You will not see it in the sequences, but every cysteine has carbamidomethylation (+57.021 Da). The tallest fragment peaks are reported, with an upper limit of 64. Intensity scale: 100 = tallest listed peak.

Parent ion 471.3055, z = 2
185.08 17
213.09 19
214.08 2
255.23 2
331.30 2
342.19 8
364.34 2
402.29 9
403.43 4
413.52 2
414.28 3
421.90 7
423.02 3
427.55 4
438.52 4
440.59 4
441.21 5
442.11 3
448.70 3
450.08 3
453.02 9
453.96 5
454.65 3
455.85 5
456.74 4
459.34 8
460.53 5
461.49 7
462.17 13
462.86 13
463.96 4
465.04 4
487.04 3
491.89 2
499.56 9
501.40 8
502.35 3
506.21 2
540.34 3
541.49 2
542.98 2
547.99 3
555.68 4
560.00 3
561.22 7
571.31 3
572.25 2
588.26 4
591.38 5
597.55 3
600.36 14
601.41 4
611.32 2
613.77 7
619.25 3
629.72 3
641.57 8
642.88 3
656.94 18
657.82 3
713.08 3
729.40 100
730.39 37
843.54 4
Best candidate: VIEVVALAK, probability 99%
PTMs: none
Monoisotopic mass: 940.5957 Da
Mass error: +0.8 ppm
Organism: Ceratopteris richardii
Precursor neutral mass: 940.596 Da
Stretches of unproven order: V1-I2, L7-K9
Annotation: 185.08 (a2) | 213.09 (b2) | 331.30 (y3) | 342.19 (b3) | 402.29 (y4) | 441.21 (b4) | 462.17 (precursor-H2O++) | 501.40 (y5) | 502.35 (y5 isotope) | 540.34 (b5) | 600.36 (y6) | 601.41 (y6 isotope) | 611.32 (b6) | 729.40 (y7) | 730.39 (y7 isotope)

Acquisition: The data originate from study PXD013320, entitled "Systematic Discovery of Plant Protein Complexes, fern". Species sampled: Ceratopteris richardii. Peptides were generated by digestion with trypsin. MS instrument: Orbitrap Fusion. The fragment scans are low resolution (about ±0.5 m/z).